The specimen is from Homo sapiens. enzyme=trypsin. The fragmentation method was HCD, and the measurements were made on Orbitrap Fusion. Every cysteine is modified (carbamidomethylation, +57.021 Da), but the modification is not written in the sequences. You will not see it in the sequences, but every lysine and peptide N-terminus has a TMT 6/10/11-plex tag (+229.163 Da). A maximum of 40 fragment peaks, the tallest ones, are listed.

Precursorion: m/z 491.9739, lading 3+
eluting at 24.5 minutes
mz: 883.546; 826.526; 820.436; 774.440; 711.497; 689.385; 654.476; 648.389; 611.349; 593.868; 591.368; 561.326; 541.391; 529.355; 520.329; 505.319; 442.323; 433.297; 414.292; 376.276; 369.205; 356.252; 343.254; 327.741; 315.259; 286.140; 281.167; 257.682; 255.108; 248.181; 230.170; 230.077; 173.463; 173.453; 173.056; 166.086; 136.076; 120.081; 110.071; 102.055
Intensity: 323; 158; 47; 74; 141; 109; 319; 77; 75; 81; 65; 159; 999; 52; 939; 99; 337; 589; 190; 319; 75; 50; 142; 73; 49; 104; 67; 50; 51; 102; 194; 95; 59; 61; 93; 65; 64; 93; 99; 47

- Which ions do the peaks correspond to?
  y1 376.28, y2 433.30, y3 520.33, y4 591.37, y5 648.39, y7 820.44, b1 343.25, b2 442.32, b3 541.39, b4 654.48, b5 711.50, b6 826.53, b7 883.55, a1 315.26, int(GD) 173.06, int(GDG) 230.08, int(LGD) 286.14, cleaved tag 230.17

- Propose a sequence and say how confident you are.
  IVVLGDGASGK
Match confidence: 99%

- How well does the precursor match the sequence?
  The m/z calculates to 491.9729, so the error is +2.1 ppm.

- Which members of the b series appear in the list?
  b1, b2, b3, b4, b5, b6 and b7.